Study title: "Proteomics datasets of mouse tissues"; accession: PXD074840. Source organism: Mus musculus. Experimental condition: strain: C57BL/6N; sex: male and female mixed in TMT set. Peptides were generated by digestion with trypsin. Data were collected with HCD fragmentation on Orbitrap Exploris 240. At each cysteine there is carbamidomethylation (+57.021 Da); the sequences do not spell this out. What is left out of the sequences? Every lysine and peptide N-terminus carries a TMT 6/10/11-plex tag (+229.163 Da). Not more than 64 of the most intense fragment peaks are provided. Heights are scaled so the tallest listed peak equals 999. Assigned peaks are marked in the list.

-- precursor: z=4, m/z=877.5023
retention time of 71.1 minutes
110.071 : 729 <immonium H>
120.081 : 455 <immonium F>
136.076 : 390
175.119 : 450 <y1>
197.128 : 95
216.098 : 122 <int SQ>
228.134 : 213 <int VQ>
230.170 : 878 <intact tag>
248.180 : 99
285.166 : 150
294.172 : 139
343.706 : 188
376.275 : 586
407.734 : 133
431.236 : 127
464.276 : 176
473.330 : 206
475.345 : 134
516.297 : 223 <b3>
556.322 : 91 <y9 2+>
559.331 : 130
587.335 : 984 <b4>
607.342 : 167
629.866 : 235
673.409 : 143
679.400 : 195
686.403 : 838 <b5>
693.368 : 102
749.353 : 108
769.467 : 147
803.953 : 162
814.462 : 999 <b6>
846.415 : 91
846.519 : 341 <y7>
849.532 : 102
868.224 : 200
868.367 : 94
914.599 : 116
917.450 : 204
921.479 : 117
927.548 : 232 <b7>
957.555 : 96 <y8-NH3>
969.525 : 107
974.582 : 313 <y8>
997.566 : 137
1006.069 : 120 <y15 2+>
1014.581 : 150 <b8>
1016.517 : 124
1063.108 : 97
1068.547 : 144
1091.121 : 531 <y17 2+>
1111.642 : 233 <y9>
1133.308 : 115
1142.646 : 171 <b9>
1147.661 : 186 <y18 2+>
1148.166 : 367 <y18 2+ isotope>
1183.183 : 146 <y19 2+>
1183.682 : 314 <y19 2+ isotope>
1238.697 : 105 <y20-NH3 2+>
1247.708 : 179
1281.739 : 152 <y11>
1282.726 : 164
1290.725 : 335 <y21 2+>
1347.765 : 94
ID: GQTAVQISQALGLNKEEGIHQGFQLLLR (prob. 0.99)
PTMs: only the fixed ones | Precursor error: +0.7 ppm | Matched intensity: 62% | Bond coverage: 15 of 27 | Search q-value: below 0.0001 | Species: Mus musculus | Measured neutral mass: 3505.980 Da